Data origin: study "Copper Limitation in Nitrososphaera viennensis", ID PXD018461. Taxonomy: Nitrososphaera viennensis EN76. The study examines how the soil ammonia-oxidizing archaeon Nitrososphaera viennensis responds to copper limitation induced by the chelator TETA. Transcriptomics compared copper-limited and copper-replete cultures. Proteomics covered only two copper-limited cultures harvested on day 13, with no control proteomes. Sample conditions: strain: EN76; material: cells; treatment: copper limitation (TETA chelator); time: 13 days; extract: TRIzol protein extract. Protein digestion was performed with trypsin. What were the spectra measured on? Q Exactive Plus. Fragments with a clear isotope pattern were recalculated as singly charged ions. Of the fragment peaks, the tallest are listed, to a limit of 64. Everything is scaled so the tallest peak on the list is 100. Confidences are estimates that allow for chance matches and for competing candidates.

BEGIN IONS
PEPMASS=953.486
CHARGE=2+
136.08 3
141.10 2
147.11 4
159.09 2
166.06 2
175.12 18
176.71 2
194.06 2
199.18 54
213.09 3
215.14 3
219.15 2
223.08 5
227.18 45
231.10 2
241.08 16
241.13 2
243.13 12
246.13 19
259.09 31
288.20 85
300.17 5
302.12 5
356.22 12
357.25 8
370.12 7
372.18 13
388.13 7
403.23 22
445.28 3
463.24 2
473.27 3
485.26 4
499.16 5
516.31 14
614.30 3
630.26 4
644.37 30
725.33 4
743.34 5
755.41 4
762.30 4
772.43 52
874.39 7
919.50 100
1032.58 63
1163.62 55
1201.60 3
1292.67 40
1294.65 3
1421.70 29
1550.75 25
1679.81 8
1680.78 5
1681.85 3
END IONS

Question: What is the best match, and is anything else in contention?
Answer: {"LLEEEEMLFQQIDLR": "confident, 99%"}

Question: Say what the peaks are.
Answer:
175.12 → y1
199.18 → a2
215.14 → int(LE-CO)
227.18 → b2
231.10 → int(EE-CO)
241.08 → int(EE-H2O)
243.13 → int(LE)
259.09 → int(EE)
288.20 → y2
356.22 → b3
370.12 → int(EEE-H2O)
372.18 → int(LEE)
388.13 → int(EEE)
403.23 → y3
485.26 → b4
516.31 → y4
614.30 → b5
644.37 → y5
725.33 → b6-H2O
743.34 → b6
755.41 → y6-NH3
772.43 → y6
874.39 → b7
919.50 → y7
1032.58 → y8
1163.62 → y9
1292.67 → y10
1421.70 → y11
1550.75 → y12

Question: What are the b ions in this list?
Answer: b2, b3, b4, b5, b6 and b7.